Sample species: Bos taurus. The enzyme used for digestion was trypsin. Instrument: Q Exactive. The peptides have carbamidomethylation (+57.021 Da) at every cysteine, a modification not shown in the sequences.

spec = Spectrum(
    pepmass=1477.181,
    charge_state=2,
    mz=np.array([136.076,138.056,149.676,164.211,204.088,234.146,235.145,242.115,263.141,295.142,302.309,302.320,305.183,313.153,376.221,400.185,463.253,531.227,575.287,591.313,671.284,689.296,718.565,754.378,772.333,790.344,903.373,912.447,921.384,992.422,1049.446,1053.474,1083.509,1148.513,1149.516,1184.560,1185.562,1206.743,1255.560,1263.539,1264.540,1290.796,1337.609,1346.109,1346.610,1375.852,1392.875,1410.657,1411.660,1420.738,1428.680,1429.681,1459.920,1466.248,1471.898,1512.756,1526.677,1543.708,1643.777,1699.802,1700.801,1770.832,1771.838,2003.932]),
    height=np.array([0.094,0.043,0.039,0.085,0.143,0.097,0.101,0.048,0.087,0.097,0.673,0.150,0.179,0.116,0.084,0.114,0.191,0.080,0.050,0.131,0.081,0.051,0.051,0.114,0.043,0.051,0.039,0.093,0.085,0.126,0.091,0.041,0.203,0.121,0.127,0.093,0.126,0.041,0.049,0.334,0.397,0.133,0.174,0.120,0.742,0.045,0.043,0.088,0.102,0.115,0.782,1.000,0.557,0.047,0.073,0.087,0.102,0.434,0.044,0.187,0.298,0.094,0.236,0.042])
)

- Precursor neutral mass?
  (m/z − 1.00728) × 2 = 2952.347 Da.

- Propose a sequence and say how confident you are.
  1) YVPGSASMGTTMAGVDPFTGNSAYQSAASK (confidence 99%)

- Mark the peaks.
  234.146 = y2, 305.183 = y3, 376.221 = y4, 463.253 = y5, 591.313 = y6, 754.378 = y7, 912.447 = y9, 1083.509 = y11, 1184.560 = y12, 1428.680 = y14, 1543.708 = y15, 1699.802 = y17, 1770.832 = y18, 1346.109 = y28(2+), 263.141 = b2, 575.287 = b6, 1410.657 = b15, 1411.660 = y14-NH3, 1526.677 = y15-NH3, 1337.609 = y28-NH3(2+), 235.145 = a2, 242.115 = int PGS, 313.153 = int PGSA, 400.185 = int PGSAS, 531.227 = int PGSASM, 136.076 = Imm-Y, 1185.562 = y12 13C, 1429.681 = y14 13C, 1700.801 = y17 13C

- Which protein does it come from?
  Phospholipase A-2-activating protein (PLAA, A7Z055), residues 501 to 530.

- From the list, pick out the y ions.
  y2, y3, y4, y5, y6, y7, y9, y11, y12, y14, y15, y17, y18 and y28.

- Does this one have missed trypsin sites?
  There are none.

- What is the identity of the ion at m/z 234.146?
  The peak at m/z 234.146 comes from y2, that is, the last 2 residues (SK), charge 1+.